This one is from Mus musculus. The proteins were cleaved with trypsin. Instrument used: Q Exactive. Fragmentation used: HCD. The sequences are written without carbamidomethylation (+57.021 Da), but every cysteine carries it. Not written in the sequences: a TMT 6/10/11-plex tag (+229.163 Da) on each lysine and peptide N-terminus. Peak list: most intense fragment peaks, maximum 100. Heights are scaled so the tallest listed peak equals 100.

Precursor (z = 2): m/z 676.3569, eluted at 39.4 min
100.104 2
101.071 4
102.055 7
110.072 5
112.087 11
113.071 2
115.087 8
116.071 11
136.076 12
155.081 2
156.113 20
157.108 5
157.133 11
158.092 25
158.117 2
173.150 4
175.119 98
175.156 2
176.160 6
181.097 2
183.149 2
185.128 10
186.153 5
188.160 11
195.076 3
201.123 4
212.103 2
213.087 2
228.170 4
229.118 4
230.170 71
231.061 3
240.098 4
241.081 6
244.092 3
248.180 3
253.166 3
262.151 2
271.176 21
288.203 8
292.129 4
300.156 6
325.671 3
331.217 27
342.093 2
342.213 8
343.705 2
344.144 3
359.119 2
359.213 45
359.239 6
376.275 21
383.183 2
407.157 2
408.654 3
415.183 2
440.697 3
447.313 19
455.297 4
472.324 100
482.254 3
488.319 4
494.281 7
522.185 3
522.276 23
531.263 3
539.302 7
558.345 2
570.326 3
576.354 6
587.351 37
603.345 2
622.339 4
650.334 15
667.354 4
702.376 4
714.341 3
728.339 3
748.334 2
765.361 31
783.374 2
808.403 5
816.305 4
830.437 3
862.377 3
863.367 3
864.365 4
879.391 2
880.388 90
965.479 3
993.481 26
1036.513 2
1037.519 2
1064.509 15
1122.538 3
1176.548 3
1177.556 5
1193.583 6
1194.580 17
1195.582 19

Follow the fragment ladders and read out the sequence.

For the precursor at m/z 676.3569 in charge state 2+, the neutral mass is 1350.699 Da.

y series from the C-terminal end, starting value H2O + H+ (19.018):
y1 175.119: +156.101 = R
y2 288.203: +113.084 = L/I
y3 359.239: +71.036 = A
y4 472.324: +113.085 = L/I
y5 587.351: +115.027 = D
y6 702.376: +115.025 = D
y7 830.437: +128.061 = Q
Delta (MH+ - last y): 521.27 = maybe E + Y, after taking off the terminal +229.16; order not shown

Starting from a proton (1.007), the b series reads from the N-terminus:
b1 359.213: +358.206 = E with the terminal +229.16
b2 522.276: +163.063 = Y
b3 650.334: +128.058 = Q
b4 765.361: +115.027 = D
b5 880.388: +115.027 = D
b6 993.481: +113.093 = L/I
b7 1064.509: +71.028 = A
How far from the last b ion to MH+ minus water? 269.19 = maybe L/I + R; order not shown

Spectrum assigned to EYQDDLALR (calc. 1350.698 Da). The steps do not tell L from I, so the letters chosen there are not shown by the ladders.

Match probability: 99%
Assignments:
175.119: y1
288.203: y2
359.239: y3
472.324: y4
587.351: y5
702.376: y6
830.437: y7
359.213: b1
522.276: b2
650.334: b3
765.361: b4
880.388: b5
993.481: b6
1064.509: b7
157.108: y1-H2O
158.092: y1-NH3
271.176: y2-NH3
342.213: y3-NH3
455.297: y4-NH3
570.326: y5-NH3
748.334: b4-NH3
862.377: b5-H2O
863.367: b5-NH3
331.217: a1
494.281: a2
622.339: a3
965.479: a6
1036.513: a7
667.354: precursor-H2O++
157.133: internal LA-CO
185.128: internal LA
201.123: internal DL-CO
229.118: internal DL
231.061: internal DD
244.092: internal QD
292.129: internal YQ
300.156: internal DLA
344.144: internal DDL
359.119: internal QDD
407.157: internal YQD
415.183: internal DDLA
522.185: internal YQDD
101.071: immonium Q
102.055: immonium E
112.087: immonium R-NH3
136.076: immonium Y
230.170: tag ion
1037.519: a7 isotope